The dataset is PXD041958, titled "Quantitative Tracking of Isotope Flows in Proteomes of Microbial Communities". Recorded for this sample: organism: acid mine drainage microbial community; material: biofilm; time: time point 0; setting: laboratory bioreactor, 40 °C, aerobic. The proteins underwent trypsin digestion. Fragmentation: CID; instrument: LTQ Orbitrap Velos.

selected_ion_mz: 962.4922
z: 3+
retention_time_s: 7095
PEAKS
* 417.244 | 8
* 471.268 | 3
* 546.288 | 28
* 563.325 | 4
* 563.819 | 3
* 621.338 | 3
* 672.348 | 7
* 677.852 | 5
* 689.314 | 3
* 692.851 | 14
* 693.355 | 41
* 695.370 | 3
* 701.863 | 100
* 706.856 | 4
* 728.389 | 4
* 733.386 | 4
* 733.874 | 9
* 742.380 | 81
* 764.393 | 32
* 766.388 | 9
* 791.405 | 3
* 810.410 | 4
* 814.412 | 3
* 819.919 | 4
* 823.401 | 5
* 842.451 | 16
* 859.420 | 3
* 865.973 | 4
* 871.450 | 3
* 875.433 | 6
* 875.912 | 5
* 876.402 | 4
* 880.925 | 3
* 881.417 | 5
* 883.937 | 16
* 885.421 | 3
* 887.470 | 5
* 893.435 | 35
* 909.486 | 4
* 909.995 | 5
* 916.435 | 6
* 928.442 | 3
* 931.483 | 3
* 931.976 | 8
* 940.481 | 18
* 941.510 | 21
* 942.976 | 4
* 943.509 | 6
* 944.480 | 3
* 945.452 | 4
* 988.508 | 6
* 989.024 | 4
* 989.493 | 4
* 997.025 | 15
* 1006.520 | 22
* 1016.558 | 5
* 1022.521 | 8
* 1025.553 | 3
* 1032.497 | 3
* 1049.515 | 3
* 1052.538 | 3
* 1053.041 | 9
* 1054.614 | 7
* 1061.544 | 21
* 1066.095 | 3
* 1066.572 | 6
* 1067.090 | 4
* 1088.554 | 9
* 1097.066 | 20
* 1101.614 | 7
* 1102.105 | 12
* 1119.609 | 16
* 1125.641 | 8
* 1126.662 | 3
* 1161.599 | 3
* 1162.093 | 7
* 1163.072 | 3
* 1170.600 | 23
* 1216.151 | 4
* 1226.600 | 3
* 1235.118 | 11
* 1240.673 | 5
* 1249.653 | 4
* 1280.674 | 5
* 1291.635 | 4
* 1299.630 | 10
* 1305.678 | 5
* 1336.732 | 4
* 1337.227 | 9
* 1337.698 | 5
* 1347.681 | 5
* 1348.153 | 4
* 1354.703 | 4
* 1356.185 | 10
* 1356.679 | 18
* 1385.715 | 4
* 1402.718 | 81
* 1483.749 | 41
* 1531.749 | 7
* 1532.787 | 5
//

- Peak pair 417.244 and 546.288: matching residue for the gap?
  Peak-to-peak difference 129.044; matches glutamate (E), residue mass 129.043.

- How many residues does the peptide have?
  Its length is 26 residues.

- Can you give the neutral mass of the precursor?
  2884.455 Da, where the mass equals 3 times (m/z − 1.00728).

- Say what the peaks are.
  417.244 y3; 546.288 y4; 693.355 y5; 764.393 y6; 893.435 y7; 1006.520 y8; 1119.609 y9; 1305.678 y11; 1402.718 y12; 701.863 y12++; 1531.749 y13; 766.388 y13++; 823.401 y14++; 880.925 y15++; 916.435 y16++; 1022.521 y18++; 672.348 b6; 842.451 b8; 941.510 b9; 471.268 b9++; 1054.614 b10; 1125.641 b11; 563.325 b11++; 1240.673 b12; 1354.703 b13; 677.852 b13++; 1483.749 b14; 742.380 b14++; 883.937 b17++; 940.481 b18++; 997.025 b19++; 1061.544 b20++; 1097.066 b21++; 1170.600 b22++; 1235.118 b23++; 1299.630 b24++; 1356.185 b25++; 875.433 y7-H2O; 876.402 y7-NH3; 988.508 y8-H2O; 989.493 y8-NH3; 1101.614 y9-H2O; 1385.715 y12-NH3; 692.851 y12-H2O++; 814.412 y14-H2O++; 1337.698 b13-NH3; 733.386 b14-H2O++; 733.874 b14-NH3++; 810.410 b16-H2O++; 931.483 b18-H2O++; 931.976 b18-NH3++; 1052.538 b20-H2O++; 1053.041 b20-NH3++; 1088.554 b21-NH3++; 1161.599 b22-H2O++; 1162.093 b22-NH3++; 1226.600 b23-NH3++; 1347.681 b25-NH3++; 1356.679 b25++ isotope

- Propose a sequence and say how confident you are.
  FDRGPVAVVLADNEPGELLEAFEELR
Match confidence: 99%

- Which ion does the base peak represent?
  At m/z 701.863 the ion is y12++, which denotes the last 12 residues (PGELLEAFEELR), charge 2+.

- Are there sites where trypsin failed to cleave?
  missed=1; after R3.

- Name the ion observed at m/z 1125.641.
  The ion b11 accounts for m/z 1125.641: the first 11 residues (FDRGPVAVVLA), charge 1+.